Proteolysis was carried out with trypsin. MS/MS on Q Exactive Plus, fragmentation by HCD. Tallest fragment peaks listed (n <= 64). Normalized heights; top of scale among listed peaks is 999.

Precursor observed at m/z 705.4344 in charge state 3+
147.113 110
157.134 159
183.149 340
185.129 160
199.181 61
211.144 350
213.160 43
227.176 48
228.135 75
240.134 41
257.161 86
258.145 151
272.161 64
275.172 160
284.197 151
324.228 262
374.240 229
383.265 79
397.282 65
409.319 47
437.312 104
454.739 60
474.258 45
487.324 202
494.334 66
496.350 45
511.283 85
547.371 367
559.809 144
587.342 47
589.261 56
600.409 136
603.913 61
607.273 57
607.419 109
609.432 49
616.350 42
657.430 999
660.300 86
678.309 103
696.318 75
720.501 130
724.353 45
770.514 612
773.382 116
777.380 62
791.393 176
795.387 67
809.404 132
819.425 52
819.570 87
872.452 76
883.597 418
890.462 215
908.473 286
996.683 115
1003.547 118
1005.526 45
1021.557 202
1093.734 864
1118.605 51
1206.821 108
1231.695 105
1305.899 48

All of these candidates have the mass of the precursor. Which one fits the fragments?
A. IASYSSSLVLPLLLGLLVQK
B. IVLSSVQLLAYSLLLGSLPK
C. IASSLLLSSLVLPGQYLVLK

Select A (IASYSSSLVLPLLLGLLVQK). Counting the matched b and y ions gives 22 for A, 2 for B and 3 for C.

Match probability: 99%
Marked peaks: 147.11 = y1, 275.17 = y2, 374.24 = y3, 487.32 = y4, 600.41 = y5, 657.43 = y6, 770.51 = y7, 883.60 = y8, 996.68 = y9, 1093.73 = y10, 547.37 = y10++, 1206.82 = y11, 603.91 = y11++, 1305.90 = y12, 185.13 = b2, 272.16 = b3, 696.32 = b7, 809.40 = b8, 908.47 = b9, 1021.56 = b10, 1118.61 = b11, 1231.70 = b12, 257.16 = y2-H2O, 258.15 = y2-NH3, 678.31 = b7-H2O, 791.39 = b8-H2O, 890.46 = b9-H2O, 1003.55 = b10-H2O, 157.13 = a2, 183.15 = LP-CO internal, 199.18 = LL-CO internal, 211.14 = LP internal, 213.16 = LV internal, 227.18 = LL internal, 228.14 = VQ internal, 284.20 = LLG internal, 324.23 = LPL internal, 383.27 = GLLV internal, 397.28 = LLLG internal, 437.31 = LPLL internal, 494.33 = PLLLG internal, 607.42 = PLLLGL internal